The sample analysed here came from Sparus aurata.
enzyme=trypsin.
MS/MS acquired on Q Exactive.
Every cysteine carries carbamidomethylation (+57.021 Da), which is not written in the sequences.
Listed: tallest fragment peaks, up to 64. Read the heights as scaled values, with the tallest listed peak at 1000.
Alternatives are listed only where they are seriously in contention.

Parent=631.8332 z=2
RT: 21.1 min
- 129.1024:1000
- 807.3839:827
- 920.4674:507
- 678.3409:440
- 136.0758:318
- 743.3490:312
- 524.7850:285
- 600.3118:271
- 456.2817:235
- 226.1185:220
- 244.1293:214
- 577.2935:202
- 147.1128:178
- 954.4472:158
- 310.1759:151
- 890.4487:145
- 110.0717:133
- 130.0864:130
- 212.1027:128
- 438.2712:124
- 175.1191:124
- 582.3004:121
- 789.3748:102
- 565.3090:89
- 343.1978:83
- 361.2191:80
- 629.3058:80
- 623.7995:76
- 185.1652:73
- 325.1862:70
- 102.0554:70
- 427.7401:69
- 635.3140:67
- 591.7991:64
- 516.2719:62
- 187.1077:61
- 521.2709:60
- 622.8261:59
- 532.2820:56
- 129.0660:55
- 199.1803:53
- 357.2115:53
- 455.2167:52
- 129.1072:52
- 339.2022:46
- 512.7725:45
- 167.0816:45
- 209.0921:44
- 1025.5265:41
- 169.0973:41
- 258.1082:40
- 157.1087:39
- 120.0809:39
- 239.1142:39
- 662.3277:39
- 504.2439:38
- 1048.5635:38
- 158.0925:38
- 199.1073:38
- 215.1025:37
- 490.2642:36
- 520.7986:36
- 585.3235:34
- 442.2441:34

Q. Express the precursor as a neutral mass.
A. With 1.00728 as the proton mass, (m/z − 1.00728) × 2 = 1261.652 Da.

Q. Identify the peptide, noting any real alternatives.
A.
#1 VDKLETSESVR (prob. 0.99)

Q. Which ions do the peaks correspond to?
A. 807.3839: y7; 920.4674: y8; 678.3409: y6; 524.7850: y9 2+; 456.2817: b4; 244.1293: int(DK); 577.2935: y5; 438.2712: b4-H2O; 175.1191: y1; 582.3004: y10 2+; 789.3748: y7-H2O; 343.1978: b3; 361.2191: y3; 325.1862: b3-H2O; 102.0554: immonium E; 516.2719: y9-NH3 2+; 187.1077: a2; 622.8261: p-H2O 2+; 357.2115: int(DKL); 157.1087: y1-H2O; 1048.5635: y9; 158.0925: y1-NH3; 215.1025: b2; 490.2642: y4; 585.3235: b5

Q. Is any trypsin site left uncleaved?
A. 1 left uncut: after K3.